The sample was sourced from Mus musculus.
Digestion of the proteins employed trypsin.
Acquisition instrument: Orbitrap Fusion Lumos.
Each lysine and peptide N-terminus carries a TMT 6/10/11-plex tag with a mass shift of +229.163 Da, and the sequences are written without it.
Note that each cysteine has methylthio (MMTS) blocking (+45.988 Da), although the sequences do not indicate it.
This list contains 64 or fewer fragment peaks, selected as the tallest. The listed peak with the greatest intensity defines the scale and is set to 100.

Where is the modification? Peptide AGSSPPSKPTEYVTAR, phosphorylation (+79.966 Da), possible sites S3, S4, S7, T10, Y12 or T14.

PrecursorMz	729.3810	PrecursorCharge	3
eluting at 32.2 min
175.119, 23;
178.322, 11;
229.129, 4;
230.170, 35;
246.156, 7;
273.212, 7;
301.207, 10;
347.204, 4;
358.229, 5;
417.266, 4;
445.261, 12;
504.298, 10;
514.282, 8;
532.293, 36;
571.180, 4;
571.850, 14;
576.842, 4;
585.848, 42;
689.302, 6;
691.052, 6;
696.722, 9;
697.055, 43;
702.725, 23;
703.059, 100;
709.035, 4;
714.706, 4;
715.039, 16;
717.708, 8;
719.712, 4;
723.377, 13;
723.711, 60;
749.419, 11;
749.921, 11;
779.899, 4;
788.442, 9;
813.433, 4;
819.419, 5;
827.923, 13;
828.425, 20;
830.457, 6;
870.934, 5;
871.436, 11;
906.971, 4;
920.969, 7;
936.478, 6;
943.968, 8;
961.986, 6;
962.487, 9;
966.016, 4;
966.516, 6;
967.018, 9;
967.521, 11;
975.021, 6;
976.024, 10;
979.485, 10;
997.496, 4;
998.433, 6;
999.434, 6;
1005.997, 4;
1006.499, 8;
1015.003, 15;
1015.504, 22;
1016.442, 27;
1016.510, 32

The evidence from y5 at 689.302 and b11++ at 749.419 fits Y12 and not T10. Evidence: y3 at 347.204 and b12++ at 870.934. Fits Y12. Does not fit T14. The evidence from b8++ at 585.848, b11++ at 749.419 and y8 at 1016.442 fits Y12 and not S7. Site assignment: Y12 (AGSSPPSKPTEY[+79.9663]VTAR).

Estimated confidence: almost certain
Ion assignments:
175.119	y1
229.129	y2-NH3
230.170	cleaved tag
246.156	y2
273.212	a1
301.207	b1
347.204	y3
358.229	b2
417.266	a3
445.261	b3
504.298	a4
514.282	b4-H2O
532.293	b4
571.180	internal-PTEY[+79.9663]
576.842	b8-H2O++
585.848	b8++
689.302	y5
696.722	prec-H3PO4+++
723.377	prec-H2O+++
723.711	prec-NH3+++
749.419	b11++
749.921	b11++ isotope
813.433	b7
827.923	y12++
828.425	y12++ isotope
870.934	b12++
871.436	y13++
961.986	b14-H2O++
962.487	b14-NH3++
997.496	b15-H2O++
998.433	y8-H2O
999.434	y8-H2O isotope
1016.442	y8